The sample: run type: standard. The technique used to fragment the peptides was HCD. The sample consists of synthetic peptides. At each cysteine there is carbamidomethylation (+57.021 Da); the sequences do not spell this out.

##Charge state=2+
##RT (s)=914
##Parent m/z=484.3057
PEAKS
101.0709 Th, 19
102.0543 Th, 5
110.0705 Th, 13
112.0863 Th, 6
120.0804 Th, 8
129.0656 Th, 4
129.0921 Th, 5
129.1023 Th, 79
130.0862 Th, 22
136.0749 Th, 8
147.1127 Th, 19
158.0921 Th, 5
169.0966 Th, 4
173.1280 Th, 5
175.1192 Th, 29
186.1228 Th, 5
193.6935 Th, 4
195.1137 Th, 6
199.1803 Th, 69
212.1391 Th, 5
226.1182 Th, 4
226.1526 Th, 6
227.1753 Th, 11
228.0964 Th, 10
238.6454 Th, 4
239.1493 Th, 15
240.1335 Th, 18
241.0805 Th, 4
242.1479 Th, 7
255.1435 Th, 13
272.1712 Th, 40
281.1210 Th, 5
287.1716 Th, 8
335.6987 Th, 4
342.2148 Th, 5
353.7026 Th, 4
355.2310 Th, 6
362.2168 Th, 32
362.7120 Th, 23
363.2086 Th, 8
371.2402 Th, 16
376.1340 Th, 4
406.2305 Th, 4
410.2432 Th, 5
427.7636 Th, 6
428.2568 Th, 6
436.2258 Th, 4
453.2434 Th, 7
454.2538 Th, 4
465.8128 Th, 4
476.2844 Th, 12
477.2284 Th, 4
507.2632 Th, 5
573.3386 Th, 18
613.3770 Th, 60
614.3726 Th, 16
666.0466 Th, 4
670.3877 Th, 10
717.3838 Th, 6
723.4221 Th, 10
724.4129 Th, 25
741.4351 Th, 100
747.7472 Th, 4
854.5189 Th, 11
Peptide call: LIQKNVPR
Confidence: confident, 99%
Modifications: none; Formula: C43H78N14O11; Precursor error: -0.6 ppm; Intensity explained: 51%; Cleavages seen: 6 of 7; Order not fixed by the main ion series: K4-N5
Ions assigned: Imm-Q (101.0709), Imm-R-NH3 (112.0863), y1-NH3 (158.0921), y1 (175.1192), a2 (199.1803), b2 (227.1753), int(IQ) (242.1479), y2-NH3 (255.1435), y2 (272.1712), int(KNV) (342.2148), b3 (355.2310), y6-NH3^2 (362.7120), y3 (371.2402), y7^2 (427.7636), y5 (613.3770), y6-NH3 (724.4129), y6 (741.4351), y7 (854.5189)